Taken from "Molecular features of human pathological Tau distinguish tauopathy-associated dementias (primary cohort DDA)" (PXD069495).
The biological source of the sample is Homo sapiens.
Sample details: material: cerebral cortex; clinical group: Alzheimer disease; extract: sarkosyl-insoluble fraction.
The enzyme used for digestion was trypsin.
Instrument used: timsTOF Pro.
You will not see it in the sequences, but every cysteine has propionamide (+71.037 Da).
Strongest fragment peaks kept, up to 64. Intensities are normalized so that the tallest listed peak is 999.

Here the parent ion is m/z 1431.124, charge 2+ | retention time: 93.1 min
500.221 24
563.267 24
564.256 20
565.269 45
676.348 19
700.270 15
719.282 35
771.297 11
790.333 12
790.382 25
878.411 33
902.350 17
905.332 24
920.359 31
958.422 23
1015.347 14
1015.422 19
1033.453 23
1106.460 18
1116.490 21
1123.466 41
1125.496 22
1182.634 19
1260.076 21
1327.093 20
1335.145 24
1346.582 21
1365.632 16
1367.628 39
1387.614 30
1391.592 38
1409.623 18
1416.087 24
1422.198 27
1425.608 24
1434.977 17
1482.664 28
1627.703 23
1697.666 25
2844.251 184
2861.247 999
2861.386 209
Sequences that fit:
- EAQNTCAMLTTFNEIDMSNIQEMR (confidence 0.90)
Modified residues: only the fixed ones; Elemental formula: C116H189N33O43S4; Explained intensity: 12%; Backbone bonds with an ion: 7 of 23; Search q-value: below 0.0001; Protein: Dihydrolipoyllysine-residue succinyltransferase component of 2-oxoglutarate dehydrogenase complex, mitochondrial (DLST, P36957); Position in protein: 240-263; Observed mass: 2860.233 Da; Residues whose order the peaks leave open: E1-M8, T10-N13, E14-I15, D16-S18, Q21-R24
Fragment ions: y9 1123.466, b8 920.359, y6 790.382, y4 563.267, b9 1033.453, b10-H2O 1116.490, b9-H2O 1015.422, y5 676.348, y9-NH3 1106.460, b8-H2O 902.350, y11 1365.632, b6-H2O 700.270, b7-H2O 771.297